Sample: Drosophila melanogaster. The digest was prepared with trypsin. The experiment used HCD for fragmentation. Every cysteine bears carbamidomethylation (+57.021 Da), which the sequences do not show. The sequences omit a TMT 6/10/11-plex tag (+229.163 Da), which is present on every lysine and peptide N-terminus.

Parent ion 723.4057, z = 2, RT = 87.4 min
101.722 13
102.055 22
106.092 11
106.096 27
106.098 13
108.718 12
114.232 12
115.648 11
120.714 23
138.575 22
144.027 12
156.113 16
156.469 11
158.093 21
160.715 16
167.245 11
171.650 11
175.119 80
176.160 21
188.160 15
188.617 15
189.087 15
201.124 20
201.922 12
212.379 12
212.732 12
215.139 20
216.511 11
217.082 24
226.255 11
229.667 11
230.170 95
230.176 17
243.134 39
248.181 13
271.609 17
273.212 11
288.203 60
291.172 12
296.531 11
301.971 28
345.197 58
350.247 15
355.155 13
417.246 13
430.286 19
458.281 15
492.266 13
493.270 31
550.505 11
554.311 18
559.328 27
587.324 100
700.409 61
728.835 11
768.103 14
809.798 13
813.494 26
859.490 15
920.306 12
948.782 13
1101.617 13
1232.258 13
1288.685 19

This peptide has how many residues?
Residue count: 10.

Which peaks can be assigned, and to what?
immonium E 102.055, y1-NH3 158.093, y1 175.119, intact tag 230.170, y2 288.203, b1 345.197, y3 417.246, a2 430.286, b2 458.281, a3 559.328, b3 587.324, b4 700.409, b5 813.494, y7 859.490, y9 1101.617

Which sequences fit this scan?
DLEIISEELR
Posterior probability: 99%